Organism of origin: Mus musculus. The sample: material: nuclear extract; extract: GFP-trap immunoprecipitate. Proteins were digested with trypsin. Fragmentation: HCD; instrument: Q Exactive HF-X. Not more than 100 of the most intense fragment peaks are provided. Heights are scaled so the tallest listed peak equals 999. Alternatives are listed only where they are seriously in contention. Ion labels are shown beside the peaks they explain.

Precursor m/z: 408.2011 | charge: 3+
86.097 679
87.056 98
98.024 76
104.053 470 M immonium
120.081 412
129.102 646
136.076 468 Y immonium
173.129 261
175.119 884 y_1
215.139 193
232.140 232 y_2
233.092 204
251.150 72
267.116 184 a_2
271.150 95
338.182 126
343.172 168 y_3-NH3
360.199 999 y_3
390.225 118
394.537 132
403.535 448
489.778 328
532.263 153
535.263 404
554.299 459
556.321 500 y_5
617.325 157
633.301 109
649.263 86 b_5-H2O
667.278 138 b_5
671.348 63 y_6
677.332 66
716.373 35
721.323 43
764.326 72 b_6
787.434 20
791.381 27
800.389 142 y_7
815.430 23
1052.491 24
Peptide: MYKEDPVQGR
P(correct): 99%
Modified residues: none | Theoretical neutral mass: 1221.5812 Da | Mass error: +0.2 ppm | Matched intensity: 45% | Backbone bonds with an ion: 7 of 9 | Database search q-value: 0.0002 | Protein's organism: Mus musculus | Measured neutral mass: 1221.581 Da